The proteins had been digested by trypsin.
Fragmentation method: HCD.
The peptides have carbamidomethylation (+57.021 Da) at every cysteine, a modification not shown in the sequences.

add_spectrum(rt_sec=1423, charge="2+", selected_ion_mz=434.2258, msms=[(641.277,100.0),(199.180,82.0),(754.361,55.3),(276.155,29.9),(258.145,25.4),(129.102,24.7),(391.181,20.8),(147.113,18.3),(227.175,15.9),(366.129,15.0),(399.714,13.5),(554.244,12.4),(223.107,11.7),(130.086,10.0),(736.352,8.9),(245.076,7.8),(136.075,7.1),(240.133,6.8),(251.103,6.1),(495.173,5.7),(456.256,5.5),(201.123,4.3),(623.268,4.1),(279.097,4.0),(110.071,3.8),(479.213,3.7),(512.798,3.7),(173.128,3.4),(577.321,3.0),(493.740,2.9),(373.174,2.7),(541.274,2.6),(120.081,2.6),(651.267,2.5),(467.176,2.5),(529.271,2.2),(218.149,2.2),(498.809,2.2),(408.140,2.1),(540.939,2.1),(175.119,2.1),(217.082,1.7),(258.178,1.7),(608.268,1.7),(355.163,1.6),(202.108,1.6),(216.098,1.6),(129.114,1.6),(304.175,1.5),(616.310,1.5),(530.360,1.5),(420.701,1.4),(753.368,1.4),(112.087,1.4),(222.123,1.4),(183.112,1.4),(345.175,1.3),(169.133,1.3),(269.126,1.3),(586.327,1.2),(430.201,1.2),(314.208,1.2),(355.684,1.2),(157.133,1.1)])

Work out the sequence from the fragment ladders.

Precursor neutral mass is 866.437 Da (m/z 434.2258, charge state 2+).

y series, read from the C-terminus, starting from water plus a proton (19.018):
y1 147.113: +128.095 = K
y2 276.155: +129.042 = E
y3 391.181: +115.026 = D
y4 554.244: +163.063 = Y
y5 641.277: +87.033 = S
y6 754.361: +113.084 = L/I
Step from the last y ion to MH+: 113.08 = L/I

The b-ion series, read from the N-terminus, with a start of 1.007 (one proton):
b2 227.175: +226.168 = a mass that would fit L/I + L/I
b3 314.208: +87.033 = S

ILSYDEK matches; calculated mass 866.439 Da. Telling L from I takes more than these masses.

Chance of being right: 99%
Fragment annotation: 147.113 y1; 276.155 y2; 391.181 y3; 554.244 y4; 641.277 y5; 754.361 y6; 227.175 b2; 314.208 b3; 129.102 y1-H2O; 130.086 y1-NH3; 258.145 y2-H2O; 373.174 y3-H2O; 623.268 y5-H2O; 736.352 y6-H2O; 199.180 a2; 173.128 internal-LS-CO; 183.112 internal-LS-H2O; 201.123 internal-LS; 217.082 internal-DE-CO; 223.107 internal-SY-CO; 245.076 internal-DE; 251.103 internal-SY; 279.097 internal-YD; 366.129 internal-SYD; 408.140 internal-YDE; 479.213 internal-LSYD; 495.173 internal-SYDE; 136.075 immonium Y